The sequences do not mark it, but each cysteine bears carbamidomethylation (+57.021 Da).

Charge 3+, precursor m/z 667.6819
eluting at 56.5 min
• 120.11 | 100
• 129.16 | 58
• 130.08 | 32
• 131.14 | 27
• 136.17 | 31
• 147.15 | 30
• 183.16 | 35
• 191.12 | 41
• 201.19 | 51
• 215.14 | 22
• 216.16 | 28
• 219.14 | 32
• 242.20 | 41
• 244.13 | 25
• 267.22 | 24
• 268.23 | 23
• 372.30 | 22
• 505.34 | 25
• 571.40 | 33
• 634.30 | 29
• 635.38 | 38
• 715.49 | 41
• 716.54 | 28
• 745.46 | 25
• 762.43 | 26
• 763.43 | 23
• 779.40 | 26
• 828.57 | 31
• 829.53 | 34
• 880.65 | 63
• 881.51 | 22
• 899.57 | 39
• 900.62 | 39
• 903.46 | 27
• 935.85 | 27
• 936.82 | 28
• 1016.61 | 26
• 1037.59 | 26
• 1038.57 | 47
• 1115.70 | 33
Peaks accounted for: 880.65 y16++; 129.16 y1-H2O; 242.20 b2; 899.57 b16++; 147.15 y1; 903.46 y9; 935.85 y17-H2O++ or y17-NH3++; 1016.61 y10; 244.13 y3-NH3
Candidate: IQNELQMKIEELEAAGGK
Posterior probability: 0.90
Not ruled out: none
Mods: none
Precursor error: -0.5 ppm
Share of listed intensity explained: 25%
Order not fixed by the main ion series: I1-Q2, N3-K8, E10-G16

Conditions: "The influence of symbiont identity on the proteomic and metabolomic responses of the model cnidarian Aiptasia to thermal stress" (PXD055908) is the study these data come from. In terms of species, the sample is from Exaiptasia diaphana. Experimental condition: material: host tissue fraction (symbionts removed). Digested with trypsin. For these measurements the instrument was Orbitrap Fusion Lumos and fragmentation was done by HCD. Low-resolution MS/MS; allow 0.5 m/z on fragment masses.